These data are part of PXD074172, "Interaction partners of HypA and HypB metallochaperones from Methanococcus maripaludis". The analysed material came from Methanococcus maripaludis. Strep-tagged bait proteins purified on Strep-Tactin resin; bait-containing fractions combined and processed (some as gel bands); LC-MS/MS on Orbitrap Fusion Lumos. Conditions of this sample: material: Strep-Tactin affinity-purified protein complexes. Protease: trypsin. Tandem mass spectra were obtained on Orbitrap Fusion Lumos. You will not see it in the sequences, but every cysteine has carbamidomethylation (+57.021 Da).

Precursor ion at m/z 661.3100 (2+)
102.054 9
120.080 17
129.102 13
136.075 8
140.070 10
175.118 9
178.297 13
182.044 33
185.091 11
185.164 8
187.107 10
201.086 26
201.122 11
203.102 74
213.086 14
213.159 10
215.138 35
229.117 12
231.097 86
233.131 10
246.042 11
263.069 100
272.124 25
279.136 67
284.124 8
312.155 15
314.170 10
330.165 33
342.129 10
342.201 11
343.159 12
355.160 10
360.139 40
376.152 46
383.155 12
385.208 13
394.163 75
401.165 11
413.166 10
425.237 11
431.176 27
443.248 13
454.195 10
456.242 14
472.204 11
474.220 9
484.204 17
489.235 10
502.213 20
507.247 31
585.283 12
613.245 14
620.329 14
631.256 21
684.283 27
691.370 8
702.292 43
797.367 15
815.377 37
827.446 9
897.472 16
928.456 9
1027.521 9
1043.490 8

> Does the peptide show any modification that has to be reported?
Yes, report oxidation on M11.

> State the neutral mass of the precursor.
Take the m/z, subtract 1.00728, multiply what remains by 2, and you get 1320.605 Da.

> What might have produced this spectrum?
TEEAAEALIDM[Oxidation]L
Certainty: 99%
Alternative assignments: none close

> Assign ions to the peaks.
y2 at 279.136, y3 at 394.163, y4 at 507.247, y5 at 620.329, y6 at 691.370, b2 at 231.097, b3 at 360.139, b4 at 431.176, b5 at 502.213, b6 at 631.256, b7 at 702.292, b8 at 815.377, b9 at 928.456, b10 at 1043.490, y2-64 at 215.138, y3-64 at 330.165, y3-18 at 376.152, y4-64 at 443.248, y4-18 at 489.235, y8-64 at 827.446, y10-64 at 1027.521, b2-18 at 213.086, b3-18 at 342.129, b4-18 at 413.166, b5-18 at 484.204, b6-18 at 613.245, b7-18 at 684.283, b8-18 at 797.367, a2 at 203.102, a5 at 474.220, int(EA) at 201.086, int(ID-28) at 201.122, int(ID) at 229.117, int(DM[Oxidation]) at 263.069, int(EAA) at 272.124, int(EAL) at 314.170, int(LID) at 342.201, int(AAEA) at 343.159, int(AEAL) at 385.208, int(EEAA) at 401.165, E immonium at 102.054

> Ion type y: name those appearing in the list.
y2, y3, y4, y5 and y6.